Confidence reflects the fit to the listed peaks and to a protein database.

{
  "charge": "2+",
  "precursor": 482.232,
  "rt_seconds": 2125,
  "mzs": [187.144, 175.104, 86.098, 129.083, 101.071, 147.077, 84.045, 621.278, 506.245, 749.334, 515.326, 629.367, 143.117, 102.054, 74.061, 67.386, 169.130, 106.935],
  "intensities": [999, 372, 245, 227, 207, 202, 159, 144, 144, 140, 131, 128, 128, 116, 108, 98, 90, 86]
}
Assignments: 187.144 [a2+] | 86.098 [L/I immonium] | 101.071 [Q immonium] | 84.045 [E-H2O immonium] | 621.278 [y5+] | 506.245 [y4+] | 749.334 [y6+] | 102.054 [E immonium] | 74.061 [a1+]
Putative peptide: TLQDEMAR [90%]
Backbone bonds with an ion: 3 of 7 | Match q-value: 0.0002 | From protein: Chromosome partition protein Smc (smc, A0A0H2UQ93) | Order not fixed by the main ion series: T1-L2, E5-R8

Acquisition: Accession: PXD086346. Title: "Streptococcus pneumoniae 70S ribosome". The analysed material came from Streptococcus pneumoniae TIGR4. Proteins were subjected to digestion with trypsin. The instrument used was Q Exactive HF.